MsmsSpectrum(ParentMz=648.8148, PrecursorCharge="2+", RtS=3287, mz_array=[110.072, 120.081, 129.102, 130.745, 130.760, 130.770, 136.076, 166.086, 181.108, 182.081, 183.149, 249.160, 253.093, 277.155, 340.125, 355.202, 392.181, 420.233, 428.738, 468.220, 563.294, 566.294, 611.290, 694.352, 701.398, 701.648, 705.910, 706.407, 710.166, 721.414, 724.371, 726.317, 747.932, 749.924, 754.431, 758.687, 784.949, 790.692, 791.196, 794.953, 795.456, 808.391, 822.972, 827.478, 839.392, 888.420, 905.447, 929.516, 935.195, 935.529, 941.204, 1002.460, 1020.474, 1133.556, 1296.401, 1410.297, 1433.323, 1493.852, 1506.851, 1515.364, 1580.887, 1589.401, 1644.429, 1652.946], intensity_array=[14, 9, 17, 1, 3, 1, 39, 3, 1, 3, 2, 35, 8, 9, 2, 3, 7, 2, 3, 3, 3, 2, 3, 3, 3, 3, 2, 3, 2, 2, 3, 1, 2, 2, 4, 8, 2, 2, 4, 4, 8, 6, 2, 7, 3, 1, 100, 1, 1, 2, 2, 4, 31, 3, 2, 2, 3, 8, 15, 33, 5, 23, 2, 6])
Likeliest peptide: YLDPNQRDLY
Confidence in the match: 99%
Alternative assignments: none
PTMs: none | Formula: C58H85N15O19 | Calculated monoisotopic mass: 1295.6146 Da | Matched intensity: 50% | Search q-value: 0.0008 | Organism: Homo sapiens | Measured neutral mass: 1295.615 Da | Residues whose order the peaks leave open: R7-D8
Fragment assignments: 905.447 (y7+), 136.076 (imm Y), 249.160 (a2+), 1020.474 (y8+), 277.155 (b2+), 392.181 (b3+), 808.391 (y6+), 1002.460 (b8+), 611.290 (PNQRD internal), 1133.556 (y9+), 182.081 (y1+), 724.371 (PNQRDL internal), 694.352 (y5+), 566.294 (y4+), 888.420 (y7-NH3+)

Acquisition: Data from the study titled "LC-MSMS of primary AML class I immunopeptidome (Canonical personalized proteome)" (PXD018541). This one is from Homo sapiens. Sample conditions: material: leukemic blasts; clinical group: acute myeloid leukemia; extract: MHC class I peptides. The peptides were analyzed without enzymatic digestion. Data acquired on Q Exactive HF.